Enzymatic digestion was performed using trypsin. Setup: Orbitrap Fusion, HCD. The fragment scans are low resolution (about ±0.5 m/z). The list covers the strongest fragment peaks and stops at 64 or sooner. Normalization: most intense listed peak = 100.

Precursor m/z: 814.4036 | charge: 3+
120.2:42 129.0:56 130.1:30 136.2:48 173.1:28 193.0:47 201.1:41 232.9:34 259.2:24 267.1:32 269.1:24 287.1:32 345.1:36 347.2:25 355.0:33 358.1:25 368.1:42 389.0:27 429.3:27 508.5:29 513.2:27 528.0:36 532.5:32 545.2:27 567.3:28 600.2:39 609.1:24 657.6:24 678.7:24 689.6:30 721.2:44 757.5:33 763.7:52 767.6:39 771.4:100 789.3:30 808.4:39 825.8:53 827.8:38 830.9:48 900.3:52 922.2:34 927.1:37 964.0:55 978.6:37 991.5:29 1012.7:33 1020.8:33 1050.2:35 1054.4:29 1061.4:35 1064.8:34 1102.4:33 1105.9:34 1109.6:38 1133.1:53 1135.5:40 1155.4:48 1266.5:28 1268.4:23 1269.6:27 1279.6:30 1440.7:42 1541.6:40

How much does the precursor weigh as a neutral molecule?
Subtract 1.00728 from the m/z and multiply the result by 3: 2440.189 Da.

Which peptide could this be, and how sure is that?
- GYFFGASAVTGDLTDNHDLISLK (prob. 99%)

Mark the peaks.
120.2 → Imm-F
129.0 → y1-H2O
136.2 → Imm-Y
193.0 → a2
347.2 → y3
368.1 → b3
600.2 → y17^3
721.2 → y13^2
771.4 → y14^2
808.4 → prec-H2O^3
900.3 → b9 or y17^2
964.0 → y19^2
991.5 → b19^2
1054.4 → y9
1155.4 → y10
1268.4 → y11 or b13-H2O
1440.7 → y13
1541.6 → y14

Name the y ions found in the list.
y3, y9, y10, y13, y14, y17 and y19.